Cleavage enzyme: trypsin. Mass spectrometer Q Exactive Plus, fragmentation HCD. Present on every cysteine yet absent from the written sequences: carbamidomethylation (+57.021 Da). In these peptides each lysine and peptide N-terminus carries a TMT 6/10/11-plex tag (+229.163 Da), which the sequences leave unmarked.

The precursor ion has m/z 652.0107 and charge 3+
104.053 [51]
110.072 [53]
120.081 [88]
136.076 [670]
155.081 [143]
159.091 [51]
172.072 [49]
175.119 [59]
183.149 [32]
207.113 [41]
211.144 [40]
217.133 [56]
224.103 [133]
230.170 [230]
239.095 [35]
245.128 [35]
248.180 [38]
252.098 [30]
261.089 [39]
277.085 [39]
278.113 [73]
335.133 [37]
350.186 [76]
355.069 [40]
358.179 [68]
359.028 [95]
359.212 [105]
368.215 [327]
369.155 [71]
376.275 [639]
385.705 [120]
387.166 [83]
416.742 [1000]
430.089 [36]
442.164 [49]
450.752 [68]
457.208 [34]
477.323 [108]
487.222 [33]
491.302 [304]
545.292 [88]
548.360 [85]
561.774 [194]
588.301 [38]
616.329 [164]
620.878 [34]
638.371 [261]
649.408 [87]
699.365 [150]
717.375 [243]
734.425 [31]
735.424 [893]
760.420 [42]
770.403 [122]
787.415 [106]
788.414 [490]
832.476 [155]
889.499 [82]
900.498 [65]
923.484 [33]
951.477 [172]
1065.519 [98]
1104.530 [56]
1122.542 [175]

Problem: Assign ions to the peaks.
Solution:
376.275	y1
491.302	y2
638.371	y3
735.424	y4
368.215	y4²⁺
832.476	y5
416.742	y5²⁺
889.499	y6
359.212	b1
545.292	b2
616.329	b3
717.375	b4
788.414	b5
951.477	b6
1065.519	b7
1122.542	b8
699.365	b4-H2O
770.403	b5-H2O
1104.530	b8-H2O
760.420	a5
923.484	a6
155.081	internal GP
172.072	internal NG
217.133	internal PF-CO
245.128	internal PF
278.113	internal YN
335.133	internal YNG
457.208	internal PPFD
120.081	immonium F
136.076	immonium Y
159.091	immonium W
230.170	tag ion

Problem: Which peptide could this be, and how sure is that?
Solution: EWATAYNGPPFDK
Est. probability: 99%

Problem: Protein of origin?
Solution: ABC transporter substrate-binding protein (E8L03_05610, A0ABX6NCW1), residues 285 to 297; it is shared, with other genes numbering 1.

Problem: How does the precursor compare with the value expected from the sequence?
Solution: The m/z calculates to 652.0085, so the error is +3.3 ppm.